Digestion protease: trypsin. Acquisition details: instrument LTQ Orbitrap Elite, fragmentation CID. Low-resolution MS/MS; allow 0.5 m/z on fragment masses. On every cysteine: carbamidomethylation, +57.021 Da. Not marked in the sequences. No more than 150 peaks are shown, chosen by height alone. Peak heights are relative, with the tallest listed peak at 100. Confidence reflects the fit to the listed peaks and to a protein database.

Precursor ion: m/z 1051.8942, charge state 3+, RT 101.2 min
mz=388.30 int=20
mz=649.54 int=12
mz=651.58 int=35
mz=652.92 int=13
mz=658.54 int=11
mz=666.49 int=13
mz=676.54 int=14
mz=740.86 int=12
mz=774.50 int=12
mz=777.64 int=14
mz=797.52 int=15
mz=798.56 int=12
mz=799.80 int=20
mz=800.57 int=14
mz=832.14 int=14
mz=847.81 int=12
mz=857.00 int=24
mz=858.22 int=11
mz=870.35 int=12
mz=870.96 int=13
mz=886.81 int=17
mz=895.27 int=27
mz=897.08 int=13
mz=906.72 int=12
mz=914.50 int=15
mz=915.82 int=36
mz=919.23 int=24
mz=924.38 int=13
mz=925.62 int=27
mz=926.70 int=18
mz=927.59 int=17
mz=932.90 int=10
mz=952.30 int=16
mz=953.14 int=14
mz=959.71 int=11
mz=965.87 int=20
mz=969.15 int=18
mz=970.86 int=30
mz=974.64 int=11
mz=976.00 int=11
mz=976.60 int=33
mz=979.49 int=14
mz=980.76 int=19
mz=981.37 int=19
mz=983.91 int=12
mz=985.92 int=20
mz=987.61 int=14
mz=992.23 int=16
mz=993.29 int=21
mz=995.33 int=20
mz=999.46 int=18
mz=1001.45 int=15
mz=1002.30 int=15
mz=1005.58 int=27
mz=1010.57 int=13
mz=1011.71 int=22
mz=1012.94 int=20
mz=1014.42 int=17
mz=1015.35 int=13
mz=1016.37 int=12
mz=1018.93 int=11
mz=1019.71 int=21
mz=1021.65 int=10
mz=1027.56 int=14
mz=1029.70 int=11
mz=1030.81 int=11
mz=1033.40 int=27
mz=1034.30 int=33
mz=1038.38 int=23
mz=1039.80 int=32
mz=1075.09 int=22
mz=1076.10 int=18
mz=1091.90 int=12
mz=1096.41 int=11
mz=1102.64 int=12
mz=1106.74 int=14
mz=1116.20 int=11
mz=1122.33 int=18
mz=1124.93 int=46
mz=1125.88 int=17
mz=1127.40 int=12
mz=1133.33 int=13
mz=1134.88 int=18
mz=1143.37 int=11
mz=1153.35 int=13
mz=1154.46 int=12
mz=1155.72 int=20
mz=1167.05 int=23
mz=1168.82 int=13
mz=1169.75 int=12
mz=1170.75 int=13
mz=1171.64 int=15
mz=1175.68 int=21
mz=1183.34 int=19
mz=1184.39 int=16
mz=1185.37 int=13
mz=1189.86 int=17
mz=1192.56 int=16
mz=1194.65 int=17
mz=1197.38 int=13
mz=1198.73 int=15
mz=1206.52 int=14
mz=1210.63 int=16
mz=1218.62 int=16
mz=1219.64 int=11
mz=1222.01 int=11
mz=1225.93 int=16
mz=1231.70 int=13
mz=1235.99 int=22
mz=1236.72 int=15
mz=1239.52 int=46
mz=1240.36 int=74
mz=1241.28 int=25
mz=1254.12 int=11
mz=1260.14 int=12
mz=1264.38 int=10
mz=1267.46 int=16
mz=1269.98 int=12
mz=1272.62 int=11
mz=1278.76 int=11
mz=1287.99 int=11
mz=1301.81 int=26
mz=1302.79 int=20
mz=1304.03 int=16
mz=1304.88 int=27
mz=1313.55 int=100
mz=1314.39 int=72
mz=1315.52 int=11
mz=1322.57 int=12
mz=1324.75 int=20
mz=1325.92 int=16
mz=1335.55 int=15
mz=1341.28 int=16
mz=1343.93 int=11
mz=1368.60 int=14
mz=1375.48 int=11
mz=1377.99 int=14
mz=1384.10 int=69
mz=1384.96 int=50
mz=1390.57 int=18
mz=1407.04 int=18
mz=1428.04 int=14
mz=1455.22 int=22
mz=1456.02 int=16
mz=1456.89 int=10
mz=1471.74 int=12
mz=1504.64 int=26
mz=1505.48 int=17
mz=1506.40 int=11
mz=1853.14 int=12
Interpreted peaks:
  388.30 y4
  1301.81 y12
  651.58 y12(2+)
  915.82 y17(2+)
  1124.93 y21(2+)
  1239.52 y23(2+)
  1313.55 y24(2+)
  1428.04 y26(2+)
  1005.58 b9
  1324.75 b12
  1384.10 b25(2+)
  1302.79 y12 iso1
  1325.92 b12 iso1
Plausible peptides:
1. VEATKFTEVGYVGKEVDSIIRDLTDAAVK - 99%
Modified residues: none | Calculated mass: 3152.6605 Da | Error: +0.1 ppm | Share of listed intensity explained: 17% | Bonds covered: 8 of 28 | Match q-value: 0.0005 | Residues whose order the peaks leave open: V1-A3, T4-K5, T7-E8, G10-V12, G13-D17, S18-D25, A26-K29